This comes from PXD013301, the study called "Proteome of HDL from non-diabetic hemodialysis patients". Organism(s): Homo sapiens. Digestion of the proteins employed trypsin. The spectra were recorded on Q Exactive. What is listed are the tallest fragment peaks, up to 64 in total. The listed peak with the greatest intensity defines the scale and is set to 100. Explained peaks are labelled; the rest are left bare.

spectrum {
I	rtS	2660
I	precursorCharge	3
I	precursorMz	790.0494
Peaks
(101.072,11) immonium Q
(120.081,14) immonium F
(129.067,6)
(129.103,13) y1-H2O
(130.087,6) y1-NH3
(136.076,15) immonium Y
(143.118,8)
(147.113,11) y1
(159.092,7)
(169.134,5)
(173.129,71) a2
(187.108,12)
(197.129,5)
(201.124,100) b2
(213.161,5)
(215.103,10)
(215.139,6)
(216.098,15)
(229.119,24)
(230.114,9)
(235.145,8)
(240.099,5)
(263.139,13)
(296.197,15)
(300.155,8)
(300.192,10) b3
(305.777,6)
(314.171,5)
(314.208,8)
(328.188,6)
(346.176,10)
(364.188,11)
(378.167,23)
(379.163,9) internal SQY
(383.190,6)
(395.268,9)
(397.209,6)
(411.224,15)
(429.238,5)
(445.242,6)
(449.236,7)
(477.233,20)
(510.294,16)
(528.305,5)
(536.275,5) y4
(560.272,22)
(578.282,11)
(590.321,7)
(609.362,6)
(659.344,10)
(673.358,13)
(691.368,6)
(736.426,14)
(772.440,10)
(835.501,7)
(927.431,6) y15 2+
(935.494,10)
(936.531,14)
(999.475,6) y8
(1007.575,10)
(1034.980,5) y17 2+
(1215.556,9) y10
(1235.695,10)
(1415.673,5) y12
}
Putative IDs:
* SLVSQYFQTVTDYGKDLM(ox)EK: 90%
Elemental formula: C105H162N24O36S; Mass error: -1.7 ppm; Bond coverage: 8 of 19; Species: Homo sapiens; Observed mass: 2367.126 Da; Cleavage: one end was not made by the enzyme